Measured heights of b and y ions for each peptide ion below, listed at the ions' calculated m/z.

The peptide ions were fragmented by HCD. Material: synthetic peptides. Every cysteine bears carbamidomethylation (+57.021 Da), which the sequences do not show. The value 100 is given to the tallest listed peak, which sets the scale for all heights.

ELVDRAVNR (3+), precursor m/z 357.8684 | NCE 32
BEGIN PEAKS
415.236[100] y7++
365.701[71] y6++
308.188[46] y5++
459.267[17] y4
175.119[16] y1
289.162[9] y2
471.778[9] y8++
388.230[7] y3
243.134[1] b2
END PEAKS

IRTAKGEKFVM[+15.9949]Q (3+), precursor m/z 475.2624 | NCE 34
BEGIN PEAKS
147.076[100] y1
565.838[66] b10++
442.277[53] b4
516.303[42] b9++
570.372[36] b5
442.769[34] b8++
294.112[22] y2
639.355[17] b11++
884.531[16] b8
314.200[15] b6++
756.436[15] b7
371.240[13] b3
270.192[12] b2
285.690[8] b5++
378.722[7] b7++
1031.600[5] b9
627.394[4] b6
854.408[4] y7
668.344[4] y5
393.180[3] y3
186.124[3] b3++
END PEAKS

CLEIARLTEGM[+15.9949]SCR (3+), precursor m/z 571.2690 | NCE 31
BEGIN PEAKS
719.842[100] y12++
655.321[38] y11++
598.779[25] y10++
274.122[19] b2
776.385[17] y13++
403.165[13] b3
626.238[6] y5
175.119[6] y1
563.261[4] y9++
755.281[4] y6
422.182[3] y3
372.197[2] b6++
743.387[2] b6
335.150[1] y2
856.329[1] y7
969.413[1] y8
313.623[1] y5++
957.519[1] b8
856.471[1] b7
569.217[1] y4
428.739[1] b7++
516.249[1] b4
END PEAKS

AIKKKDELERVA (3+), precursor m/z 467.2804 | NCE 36
BEGIN PEAKS
608.356[100] y10++
959.516[71] y8
831.421[69] y7
544.309[65] y9++
474.267[60] y4
587.351[54] y5
716.394[52] y6
480.261[26] y8++
345.224[25] y3
1087.611[23] y9
185.128[12] b2
664.898[10] y11++
342.724[4] b6++
189.123[3] y2
407.245[2] b7++
285.210[2] b5++
463.787[2] b8++
655.893[2] b11++
441.318[1] b4
684.440[1] b6
294.179[1] y5++
569.413[1] b5
313.223[1] b3
END PEAKS

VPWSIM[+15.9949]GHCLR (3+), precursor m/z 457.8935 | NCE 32
BEGIN PEAKS
495.236[100] y8++
642.314[96] y5
588.276[79] y9++
448.234[56] y3
789.349[46] y6
395.178[42] y6++
989.466[33] y8
451.720[31] y7++
585.293[27] y4
175.119[25] y1
197.128[20] b2
636.802[18] y10++
293.150[13] y4++
902.434[12] y7
288.203[12] y2
321.661[9] y5++
1175.545[4] y9
470.240[1] b4
END PEAKS

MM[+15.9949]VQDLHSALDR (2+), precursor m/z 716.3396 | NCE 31
BEGIN PEAKS
698.358[100] y6
279.083[90] b2
926.469[83] y8
561.299[77] y5
1153.596[62] y10
1054.528[62] y9
175.119[54] y1
811.442[52] y7
378.152[33] b3
577.302[31] y10++
474.267[23] y4
527.767[10] y9++
650.819[7] y11++
290.146[6] y2
403.230[6] y3
END PEAKS

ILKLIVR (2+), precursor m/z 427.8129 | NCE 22
BEGIN PEAKS
628.450[100] y5
314.729[61] y5++
500.355[52] y4
371.271[35] y6++
227.175[31] b2
741.535[18] y6
387.271[17] y3
468.354[8] b4
175.119[7] y1
355.270[5] b3
274.187[2] y2
END PEAKS

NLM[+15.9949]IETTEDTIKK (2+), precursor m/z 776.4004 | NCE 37
BEGIN PEAKS
375.170[100] b3
1064.547[65] y9
1177.631[53] y10
935.504[52] y8
275.208[52] y2
228.134[48] b2
489.340[36] y4
834.457[26] y7
147.113[23] y1
604.366[22] y5
733.409[12] y6
388.292[12] y3
1324.667[10] y11
488.254[7] b4
532.777[4] y9++
END PEAKS

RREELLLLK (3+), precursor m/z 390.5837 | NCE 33
BEGIN PEAKS
399.235[100] b6++
455.777[59] b7++
342.693[32] b5++
286.151[24] b4++
147.113[21] y1
797.463[14] b6
512.319[6] b8++
684.379[6] b5
910.547[6] b7
260.197[5] y2
221.630[2] b3++
313.210[2] b2
373.281[1] y3
486.365[1] y4
157.108[1] b2++
571.295[1] b4
599.449[1] y5
END PEAKS